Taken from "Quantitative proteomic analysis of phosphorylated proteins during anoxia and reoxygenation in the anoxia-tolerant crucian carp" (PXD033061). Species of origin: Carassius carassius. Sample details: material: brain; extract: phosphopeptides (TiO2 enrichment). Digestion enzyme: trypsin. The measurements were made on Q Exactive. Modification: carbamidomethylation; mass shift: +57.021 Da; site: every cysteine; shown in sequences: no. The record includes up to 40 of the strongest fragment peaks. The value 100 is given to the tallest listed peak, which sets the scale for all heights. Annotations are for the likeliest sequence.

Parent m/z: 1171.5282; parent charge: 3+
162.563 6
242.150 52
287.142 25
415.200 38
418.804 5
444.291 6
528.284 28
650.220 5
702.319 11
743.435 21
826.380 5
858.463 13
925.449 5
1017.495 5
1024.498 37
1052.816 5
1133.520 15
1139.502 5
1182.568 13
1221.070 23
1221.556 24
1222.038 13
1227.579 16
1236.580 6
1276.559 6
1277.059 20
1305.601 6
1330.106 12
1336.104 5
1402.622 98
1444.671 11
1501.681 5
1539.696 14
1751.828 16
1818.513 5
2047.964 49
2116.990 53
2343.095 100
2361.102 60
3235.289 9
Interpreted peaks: {"y23-H3PO4": 2343.095, "y13": 1402.622, "y21-H3PO4": 2116.990, "internal LQ": 242.150, "y20": 2047.964, "b3": 415.200, "y20++": 1024.498, "b4": 528.284, "b2": 287.142, "b23-H3PO4++": 1221.556, "y7": 743.435, "y24-NH3++": 1277.059, "y16": 1751.828, "y10": 1133.520, "y14": 1539.696, "y8": 858.463, "y4": 444.291, "y24-H2O++": 1276.559, "y24-H3PO4++": 1236.580, "b7-H2O": 826.380, "b8-H2O": 925.449}
Candidates:
1) (+42.01)-MLQLNDSVEPES(+79.97)PGAAVLHPGDCDDGLEVVAR	0.65
2) (+42.01)-MLQLNDS(+79.97)VEPESPGAAVLHPGDCDDGLEVVAR	0.25
Positional isomers that this scan does not fully resolve.
Measured neutral mass: 3511.563 Da